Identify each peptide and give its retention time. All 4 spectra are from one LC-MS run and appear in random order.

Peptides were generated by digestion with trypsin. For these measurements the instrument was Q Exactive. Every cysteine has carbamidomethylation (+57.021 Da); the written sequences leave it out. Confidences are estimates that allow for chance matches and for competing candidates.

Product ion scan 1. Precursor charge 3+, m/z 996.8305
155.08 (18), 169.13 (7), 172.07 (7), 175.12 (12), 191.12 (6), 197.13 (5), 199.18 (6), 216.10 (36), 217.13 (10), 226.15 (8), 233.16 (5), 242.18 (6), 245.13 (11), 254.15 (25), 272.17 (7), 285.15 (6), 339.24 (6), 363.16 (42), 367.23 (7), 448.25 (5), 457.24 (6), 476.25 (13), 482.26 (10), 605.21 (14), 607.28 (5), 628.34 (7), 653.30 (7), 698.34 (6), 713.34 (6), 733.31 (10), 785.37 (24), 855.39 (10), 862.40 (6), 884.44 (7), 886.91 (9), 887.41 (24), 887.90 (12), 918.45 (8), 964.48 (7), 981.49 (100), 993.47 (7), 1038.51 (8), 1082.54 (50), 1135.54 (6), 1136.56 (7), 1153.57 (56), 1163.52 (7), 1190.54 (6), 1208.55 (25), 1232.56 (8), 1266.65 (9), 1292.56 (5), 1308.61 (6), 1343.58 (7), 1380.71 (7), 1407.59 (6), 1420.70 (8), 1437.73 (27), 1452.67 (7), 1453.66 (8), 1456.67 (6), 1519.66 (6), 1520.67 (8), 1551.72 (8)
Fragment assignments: 981.49 y9; 1153.57 y11; 1082.54 y10; 363.16 b3; 216.10 b2; 1437.73 y14; 1208.55 b10; 785.37 y7; 476.25 b4; 175.12 y1; 245.13 int PF; 217.13 int PF-CO; 1266.65 y12; 226.15 int KP; 1551.72 b13; 1420.70 y14-NH3; 918.45 b16++; 169.13 int PV-CO; 172.07 int GN; 628.34 int PFVGNL; 653.30 b11++; 884.44 y8; 964.48 y9-NH3; 1452.67 b12; 1136.56 y11-NH3; 1380.71 y13; 242.18 int IK; 1135.54 y21-H2O++; 285.15 int GNL; 698.34 y6; 339.24 int IKP; 1190.54 b10-H2O; 448.25 a4; 197.13 int PV
First choice: SQFIKPYNDDPFVGNLATPVSTSSFTR [0.99]
tR = 117.8 min

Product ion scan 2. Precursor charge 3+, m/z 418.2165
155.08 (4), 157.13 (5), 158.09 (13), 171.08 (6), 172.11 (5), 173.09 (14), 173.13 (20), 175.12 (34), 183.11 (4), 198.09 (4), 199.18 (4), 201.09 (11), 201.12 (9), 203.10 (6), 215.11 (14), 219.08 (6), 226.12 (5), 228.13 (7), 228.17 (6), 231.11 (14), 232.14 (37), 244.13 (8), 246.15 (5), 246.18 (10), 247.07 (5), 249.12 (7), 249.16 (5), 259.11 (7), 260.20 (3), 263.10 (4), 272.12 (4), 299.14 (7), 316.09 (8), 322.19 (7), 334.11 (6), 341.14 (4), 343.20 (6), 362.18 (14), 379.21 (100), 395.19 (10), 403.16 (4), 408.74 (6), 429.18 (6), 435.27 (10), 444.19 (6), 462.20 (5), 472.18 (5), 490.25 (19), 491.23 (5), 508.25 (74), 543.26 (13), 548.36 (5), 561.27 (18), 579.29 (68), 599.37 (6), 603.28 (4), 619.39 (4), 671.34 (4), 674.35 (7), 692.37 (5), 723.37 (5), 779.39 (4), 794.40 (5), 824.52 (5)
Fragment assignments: 379.21 y3; 508.25 y4; 579.29 y5; 232.14 y2; 175.12 y1; 173.13 int SL-CO; 561.27 b5; 173.09 int AE-CO; 215.11 y2-NH3; 362.18 y3-NH3; 158.09 y1-NH3; 543.26 b5-H2O; 201.09 int AE; 201.12 int SL; 244.13 int KD; 316.09 int DMS-H2O; 674.35 b6; 343.20 b3; 228.17 b2; 334.11 int DMS; 219.08 int MS; 247.07 int DM; 692.37 y6; 462.20 int KDMS; 779.39 y7; 183.11 int SL-H2O
First choice: VKDMSLAEFGR [0.99]
tR = 72.1 min

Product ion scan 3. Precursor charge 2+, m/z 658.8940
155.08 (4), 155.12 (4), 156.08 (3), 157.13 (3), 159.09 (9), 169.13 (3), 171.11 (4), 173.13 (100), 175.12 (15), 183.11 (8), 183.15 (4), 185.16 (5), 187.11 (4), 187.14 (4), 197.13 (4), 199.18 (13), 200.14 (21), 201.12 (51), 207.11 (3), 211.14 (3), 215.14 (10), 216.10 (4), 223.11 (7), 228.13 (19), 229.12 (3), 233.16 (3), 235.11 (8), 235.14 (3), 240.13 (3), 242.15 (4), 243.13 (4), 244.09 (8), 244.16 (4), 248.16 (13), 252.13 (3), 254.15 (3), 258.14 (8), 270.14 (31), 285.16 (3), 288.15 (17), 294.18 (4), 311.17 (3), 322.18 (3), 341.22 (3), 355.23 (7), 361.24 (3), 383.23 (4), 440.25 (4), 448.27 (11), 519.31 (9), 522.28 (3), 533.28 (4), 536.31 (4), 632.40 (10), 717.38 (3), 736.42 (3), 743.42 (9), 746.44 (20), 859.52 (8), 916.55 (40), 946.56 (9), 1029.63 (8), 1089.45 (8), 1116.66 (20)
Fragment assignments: 173.13 a2; 201.12 b2; 916.55 y9; 270.14 b3-H2O; 200.14 int LN-CO; 1116.66 y11; 746.44 y7; 228.13 int LN; 288.15 b3; 248.16 y2; 448.27 y4; 215.14 int IT; 632.40 y6; 519.31 y5; 183.11 b2-H2O; 859.52 y8; 1029.63 y10; 258.14 int SLG; 440.25 b5-H2O; 171.11 int LG; 187.14 int IT-CO; 383.23 b4-H2O; 197.13 int IT-H2O; 285.16 int GLN; 240.13 int SLG-H2O; 341.22 int LNL
First choice: SLSLGLNLASITK [0.99]
tR = 121.0 min

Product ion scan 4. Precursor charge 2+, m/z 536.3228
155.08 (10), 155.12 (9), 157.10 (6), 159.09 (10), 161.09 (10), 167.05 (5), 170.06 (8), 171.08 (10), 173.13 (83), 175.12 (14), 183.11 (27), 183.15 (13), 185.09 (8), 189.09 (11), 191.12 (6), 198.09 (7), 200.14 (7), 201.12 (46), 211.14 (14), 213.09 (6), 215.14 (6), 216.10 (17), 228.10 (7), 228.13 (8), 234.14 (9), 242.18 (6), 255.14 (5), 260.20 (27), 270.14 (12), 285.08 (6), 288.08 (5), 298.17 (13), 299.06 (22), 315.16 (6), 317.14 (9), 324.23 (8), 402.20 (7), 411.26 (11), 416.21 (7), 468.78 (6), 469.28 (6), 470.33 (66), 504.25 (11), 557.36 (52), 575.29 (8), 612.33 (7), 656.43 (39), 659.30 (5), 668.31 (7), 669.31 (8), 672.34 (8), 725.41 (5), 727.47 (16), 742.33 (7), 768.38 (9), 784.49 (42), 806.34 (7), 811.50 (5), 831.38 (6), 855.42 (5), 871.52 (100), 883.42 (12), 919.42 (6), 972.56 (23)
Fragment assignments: 871.52 y9; 173.13 a2; 470.33 y4; 557.36 y5; 201.12 b2; 784.49 y8; 656.43 y6; 183.11 b2-H2O; 260.20 y2; 972.56 y10; 216.10 int SGA; 727.47 y7; 211.14 int PI; 183.15 int PI-CO; 298.17 int SPI; 270.14 b3-H2O; 411.26 int SPIL; 189.09 int TS; 161.09 int TS-CO; 171.08 int TS-H2O; 317.14 int TSGA; 324.23 int PIL; 228.13 int GAV; 185.09 int SP; 198.09 int SGA-H2O; 416.21 b5; 157.10 int SP-CO; 315.16 int SGAV; 242.18 y2-H2O
First choice: VTSGAVSPILK [0.99]
tR = 58.1 min